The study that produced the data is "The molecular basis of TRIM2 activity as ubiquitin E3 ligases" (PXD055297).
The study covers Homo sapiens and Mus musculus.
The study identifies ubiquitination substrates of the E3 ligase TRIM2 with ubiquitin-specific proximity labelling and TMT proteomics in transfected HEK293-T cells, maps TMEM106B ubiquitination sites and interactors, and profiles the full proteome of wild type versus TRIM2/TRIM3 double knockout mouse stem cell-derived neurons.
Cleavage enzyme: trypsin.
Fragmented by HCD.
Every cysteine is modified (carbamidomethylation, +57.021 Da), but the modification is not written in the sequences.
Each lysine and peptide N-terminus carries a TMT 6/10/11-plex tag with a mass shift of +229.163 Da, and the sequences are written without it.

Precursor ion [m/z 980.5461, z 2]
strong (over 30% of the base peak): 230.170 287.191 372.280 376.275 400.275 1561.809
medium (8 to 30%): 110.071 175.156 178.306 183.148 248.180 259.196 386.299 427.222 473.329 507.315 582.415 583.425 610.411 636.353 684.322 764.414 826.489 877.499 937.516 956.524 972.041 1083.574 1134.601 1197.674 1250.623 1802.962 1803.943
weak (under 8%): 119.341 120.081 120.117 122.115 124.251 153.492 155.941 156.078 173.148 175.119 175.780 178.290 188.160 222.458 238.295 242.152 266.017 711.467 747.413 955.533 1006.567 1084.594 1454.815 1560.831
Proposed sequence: GLPITDEQIQEMK (0.99)
Modified residues: only the fixed ones
Elemental formula: C80[13C]8H148N18[15N]2O27S
Precursor error: +1.2 ppm
Intensity explained: 65%
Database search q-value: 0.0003
Observed mass: 1959.078 Da
Peptide ends: one end was not made by the enzyme
Residues the ladder does not order: P3-I4
Peak identities: 230.170 cleaved tag; 400.275 b2; 287.191 b1; 372.280 a2; 376.275 y1; 507.315 y2; 764.414 y4; 259.196 a1; 636.353 y3; 826.489 b6; 1083.574 b8; 610.411 b4; 684.322 int(PITDEQ); 972.041 precursor-NH3 2+; 1134.601 y7; 877.499 y5; 582.415 a4; 937.516 b7-H2O; 955.533 b7; 711.467 b5